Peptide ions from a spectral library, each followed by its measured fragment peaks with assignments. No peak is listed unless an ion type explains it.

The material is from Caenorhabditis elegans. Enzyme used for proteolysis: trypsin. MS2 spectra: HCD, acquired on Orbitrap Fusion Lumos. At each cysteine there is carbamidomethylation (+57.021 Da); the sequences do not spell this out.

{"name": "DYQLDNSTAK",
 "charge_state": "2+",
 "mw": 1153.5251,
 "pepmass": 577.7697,
 "peaks": [[129.103, 5, "y1-H2O"], [130.087, 5, "y1-NH3"], [136.076, 13, "imm Y"], [147.113, 11, "y1"], [218.151, 6, "y2"], [230.079, 5, "internal DN"], [251.104, 100, "a2"], [261.089, 6, "b2-H2O"], [279.100, 22, "b2"], [319.198, 7, "y3"], [406.233, 8, "y4"], [407.159, 12, "b3"], [429.724, 20, "y8-H2O^2+"], [520.276, 22, "y5"], [635.304, 38, "y6"], [748.389, 76, "y7"], [858.443, 7, "y8-H2O"], [859.420, 30, "y8-NH3"], [876.451, 30, "y8"]]}
Estimated confidence: 0.99

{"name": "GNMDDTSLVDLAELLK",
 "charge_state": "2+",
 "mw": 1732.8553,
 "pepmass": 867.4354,
 "peaks": [[147.114, 43, "y1"], [172.072, 59, "b2"], [213.162, 31, "internal LV"], [260.199, 36, "y2"], [573.363, 38, "y5"], [686.454, 34, "y6"], [801.470, 60, "y7"], [900.539, 100, "y8"], [1013.632, 43, "y9"], [1100.638, 42, "y10"], [1201.708, 40, "y11"]]}
Estimated confidence: 0.99

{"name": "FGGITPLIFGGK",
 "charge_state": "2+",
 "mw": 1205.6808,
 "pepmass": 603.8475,
 "peaks": [[120.081, 39, "imm F"], [129.103, 4, "y1-H2O"], [143.119, 12, "internal GI-CO"], [147.113, 4, "y1"], [171.114, 6, "internal GI"], [177.103, 11, "a2"], [204.135, 4, "y2"], [205.098, 26, "b2"], [211.145, 9, "internal PL"], [215.141, 6, "internal IT"], [228.136, 6, "internal GGI"], [261.158, 17, "y3"], [262.120, 52, "b3"], [272.162, 3, "internal GIT"], [312.195, 6, "internal ITP"], [324.230, 9, "internal PLI"], [329.186, 6, "internal GGIT"], [347.210, 38, "a4"], [366.229, 11, "y7^2+"], [375.207, 6, "b4"], [408.227, 38, "y4"], [425.280, 4, "internal ITPL"], [448.259, 5, "a5"], [458.244, 5, "b5-H2O"], [476.254, 4, "b5"], [521.311, 22, "y5"], [634.396, 9, "y6"], [731.449, 100, "y7"], [799.469, 4, "b8"], [814.482, 3, "y8-H2O"], [832.496, 80, "y8"], [945.573, 9, "y9"], [1002.596, 20, "y10"], [1059.622, 34, "y11"]]}
Estimated confidence: 0.99

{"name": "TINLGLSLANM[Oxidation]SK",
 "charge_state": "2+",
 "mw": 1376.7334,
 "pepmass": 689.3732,
 "peaks": [[129.103, 8, "y1-H2O"], [147.114, 8, "y1"], [173.129, 13, "internal LS-CO"], [183.114, 7, "internal LS-H2O"], [187.145, 99, "a2"], [200.140, 29, "internal IN-CO"], [201.124, 11, "internal LS"], [215.140, 38, "b2"], [228.136, 33, "internal IN"], [285.157, 15, "internal NLG"], [311.175, 8, "b3-H2O"], [329.184, 59, "b3"], [381.185, 6, "y3"], [386.206, 5, "internal SLAN"], [398.243, 6, "internal INLG"], [414.271, 5, "a4"], [442.273, 8, "b4"], [478.193, 5, "y4-NH3"], [495.227, 19, "y4"], [499.290, 6, "b5"], [502.262, 13, "y5-CH4SO"], [566.265, 31, "y5"], [615.353, 6, "y6-CH4SO"], [679.353, 21, "y6"], [702.380, 24, "y7-CH4SO"], [766.382, 59, "y7"], [872.490, 43, "y9-CH4SO"], [879.463, 22, "y8"], [936.486, 100, "y9"], [985.573, 16, "y10-CH4SO"], [1049.570, 20, "y10"], [1099.611, 22, "y11-CH4SO"], [1163.618, 33, "y11"]]}
Estimated confidence: 0.99